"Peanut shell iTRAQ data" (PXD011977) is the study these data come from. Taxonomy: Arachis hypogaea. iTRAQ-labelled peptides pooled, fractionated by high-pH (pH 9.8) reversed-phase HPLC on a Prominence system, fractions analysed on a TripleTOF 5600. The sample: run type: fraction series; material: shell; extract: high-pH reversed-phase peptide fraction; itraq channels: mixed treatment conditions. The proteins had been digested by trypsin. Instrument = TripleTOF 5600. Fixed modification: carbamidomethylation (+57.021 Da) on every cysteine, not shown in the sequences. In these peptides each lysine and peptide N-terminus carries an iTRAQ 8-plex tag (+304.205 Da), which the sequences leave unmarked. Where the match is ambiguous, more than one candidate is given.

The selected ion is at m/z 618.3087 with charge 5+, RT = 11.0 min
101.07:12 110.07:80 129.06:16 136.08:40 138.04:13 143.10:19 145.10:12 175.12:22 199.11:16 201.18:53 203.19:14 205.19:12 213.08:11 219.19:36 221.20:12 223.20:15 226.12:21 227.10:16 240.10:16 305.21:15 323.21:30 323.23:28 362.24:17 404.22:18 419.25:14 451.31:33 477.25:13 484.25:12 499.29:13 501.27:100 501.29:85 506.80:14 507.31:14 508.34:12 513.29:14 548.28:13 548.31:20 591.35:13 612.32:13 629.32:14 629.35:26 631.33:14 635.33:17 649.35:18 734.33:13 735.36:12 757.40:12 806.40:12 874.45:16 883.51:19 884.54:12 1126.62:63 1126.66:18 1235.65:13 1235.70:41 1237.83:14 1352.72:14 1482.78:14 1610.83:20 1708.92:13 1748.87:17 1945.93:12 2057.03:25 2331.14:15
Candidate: RFYLAGNPEEEHPETQQQQPQTR (0.99)
PTMs: only the fixed ones
Formula: C126[13C]7H203N40[15N]O44
Theoretical neutral mass: 3086.5113 Da
Precursor mass error: -1.3 ppm
Matched intensity: 39%
Backbone bonds with an ion: 11 of 22
Interpreted peaks: 101.07 imm Q; 110.07 imm H; 136.08 imm Y; 175.12 y1; 305.21 intact tag; 404.22 y3; 484.25 y4-NH3; 501.29 y4; 506.80 b6++; 591.35 b2-NH3; 612.32 y5-NH3; 629.35 y5; 735.36 y19+++; 757.40 y6; 874.45 b12++; 884.54 b4; 1126.62 b7; 1352.72 b9; 1610.83 b11; 2057.03 b15-H2O; 2331.14 b17